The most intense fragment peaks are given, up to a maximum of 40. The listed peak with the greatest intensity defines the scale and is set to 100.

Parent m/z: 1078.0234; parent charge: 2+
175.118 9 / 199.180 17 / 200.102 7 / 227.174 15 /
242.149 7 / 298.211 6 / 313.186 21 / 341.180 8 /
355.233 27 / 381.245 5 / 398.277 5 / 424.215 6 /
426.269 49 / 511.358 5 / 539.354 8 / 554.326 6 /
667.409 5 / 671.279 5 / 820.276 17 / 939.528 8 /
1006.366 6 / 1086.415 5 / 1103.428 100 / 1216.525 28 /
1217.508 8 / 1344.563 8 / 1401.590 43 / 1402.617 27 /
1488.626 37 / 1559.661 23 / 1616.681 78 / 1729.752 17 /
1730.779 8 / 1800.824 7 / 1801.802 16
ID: LIQALGASGQLPSVC(mmts)SYMDR
Match confidence: about even, 60%
Other contenders: IIQALGASGQLPSVC(mmts)SYMDR, less likely, 35%
The sequence fits with Ile and with Leu.
Measured neutral mass: 2154.032 Da
Marked peaks (first sequence):
y1: 175.118
a2: 199.180
int. QA: 200.102
b2: 227.174
int. IQ: 242.149
int. IQA: 313.186
b3: 355.233
a4: 398.277
b4: 426.269
a5: 511.358
b5: 539.354
b7: 667.409
y5: 671.279
y6: 820.276
b10: 939.528
y8: 1006.366
y9-NH3: 1086.415
y9: 1103.428
y10: 1216.525
y11: 1344.563
y12: 1401.590
y13: 1488.626
y14: 1559.661
y15: 1616.681
y16: 1729.752
y17: 1800.824

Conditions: The sample material stems from Saccharomyces cerevisiae. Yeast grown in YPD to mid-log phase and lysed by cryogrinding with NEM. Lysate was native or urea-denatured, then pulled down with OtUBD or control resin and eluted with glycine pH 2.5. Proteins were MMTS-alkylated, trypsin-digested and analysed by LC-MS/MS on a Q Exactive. Sample conditions: material: whole cell lysate, affinity pulldown eluate; medium: YPD; time: mid-exponential phase. The enzyme used for digestion was trypsin. For these measurements the instrument was Q Exactive.